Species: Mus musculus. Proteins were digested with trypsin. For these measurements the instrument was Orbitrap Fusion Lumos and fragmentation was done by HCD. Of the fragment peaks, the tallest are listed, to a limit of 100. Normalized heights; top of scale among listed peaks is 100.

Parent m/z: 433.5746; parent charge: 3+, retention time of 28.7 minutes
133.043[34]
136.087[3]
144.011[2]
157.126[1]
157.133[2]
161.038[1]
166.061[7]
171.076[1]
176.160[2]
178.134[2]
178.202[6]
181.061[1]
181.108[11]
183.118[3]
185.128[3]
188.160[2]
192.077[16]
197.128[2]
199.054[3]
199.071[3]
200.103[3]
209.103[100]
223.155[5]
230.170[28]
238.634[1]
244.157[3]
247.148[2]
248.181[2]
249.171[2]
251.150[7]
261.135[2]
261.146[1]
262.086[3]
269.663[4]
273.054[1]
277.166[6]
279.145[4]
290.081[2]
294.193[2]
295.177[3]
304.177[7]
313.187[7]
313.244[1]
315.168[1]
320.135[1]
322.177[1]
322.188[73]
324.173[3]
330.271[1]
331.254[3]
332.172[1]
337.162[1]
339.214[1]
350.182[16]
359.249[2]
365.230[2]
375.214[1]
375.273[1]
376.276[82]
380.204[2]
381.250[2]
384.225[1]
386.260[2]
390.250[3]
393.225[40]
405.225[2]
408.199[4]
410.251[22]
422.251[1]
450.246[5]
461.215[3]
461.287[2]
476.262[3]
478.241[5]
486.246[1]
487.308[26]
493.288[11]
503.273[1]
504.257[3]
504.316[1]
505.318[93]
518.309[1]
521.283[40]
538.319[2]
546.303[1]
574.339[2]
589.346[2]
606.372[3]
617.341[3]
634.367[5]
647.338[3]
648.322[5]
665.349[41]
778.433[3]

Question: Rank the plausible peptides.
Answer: AHIAQLC[Carbamidomethyl]EK[TMT6plex] - almost certain

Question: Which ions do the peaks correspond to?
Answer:
376.276 → y1
505.318 → y2
665.349 → y3
778.433 → y4
209.103 → b2
322.188 → b3
393.225 → b4
521.283 → b5
261.146 → b5^2
634.367 → b6
359.249 → y1-NH3
487.308 → y2-H2O
244.157 → y2-H2O^2
647.338 → y3-H2O
648.322 → y3-NH3
324.173 → y3-H2O^2
304.177 → b3-H2O
375.214 → b4-H2O
503.273 → b5-H2O
504.257 → b5-NH3
617.341 → b6-NH3
181.108 → a2
294.193 → a3
365.230 → a4
493.288 → a5
606.372 → a6
157.133 → IA-CO internal
185.128 → IA internal
200.103 → AQ internal
223.155 → HI-CO internal
251.150 → HI internal
262.086 → C[Carbamidomethyl]E-CO internal
290.081 → C[Carbamidomethyl]E internal
313.187 → IAQ internal
450.246 → HIAQ internal
133.043 → C(cam) immonium
230.170 → tag ion

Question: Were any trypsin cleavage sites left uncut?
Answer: The peptide contains none.

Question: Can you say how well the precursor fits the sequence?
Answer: Since the calculated m/z is 433.5745, the error works out to +0.3 ppm.

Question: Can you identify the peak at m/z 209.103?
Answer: For m/z 209.103, the assignment is b2: the first 2 residues (AH), charge 1+.